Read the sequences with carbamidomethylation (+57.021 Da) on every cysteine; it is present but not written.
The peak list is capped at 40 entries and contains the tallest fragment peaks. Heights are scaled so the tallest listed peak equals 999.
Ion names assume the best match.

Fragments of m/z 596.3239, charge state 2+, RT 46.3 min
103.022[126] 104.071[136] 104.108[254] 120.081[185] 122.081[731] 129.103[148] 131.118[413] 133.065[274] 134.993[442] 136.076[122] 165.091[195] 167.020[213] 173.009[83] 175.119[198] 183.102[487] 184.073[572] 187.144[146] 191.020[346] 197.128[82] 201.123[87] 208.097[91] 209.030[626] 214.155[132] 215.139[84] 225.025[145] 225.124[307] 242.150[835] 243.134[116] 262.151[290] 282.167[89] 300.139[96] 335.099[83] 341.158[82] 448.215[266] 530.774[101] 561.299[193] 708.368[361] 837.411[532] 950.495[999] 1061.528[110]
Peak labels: 175.12 y1, 262.15 y2, 448.22 y4, 561.30 y5, 708.37 y6, 837.41 y7, 950.50 y8, 242.15 b2, 1061.53 y9-NH3, 530.77 y9-H2O++, 225.12 b2-NH3, 214.16 a2, 215.14 int. IE-CO, 243.13 int. IE, 120.08 immonium F
Hits:
1. IQIEFLGESR - 0.99
PTMs: none
Monoisotopic mass: 1190.6295 Da
Precursor error: +3.1 ppm
Intensity explained: 44%
Bonds covered: 7 of 9
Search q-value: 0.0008
Order not fixed by the main ion series: I1-Q2, G7-E8

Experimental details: The sample material stems from Macrostomum lignano. Sample details: strain: DV1. Protein digestion was performed with trypsin. Acquisition details: instrument Q Exactive, fragmentation HCD.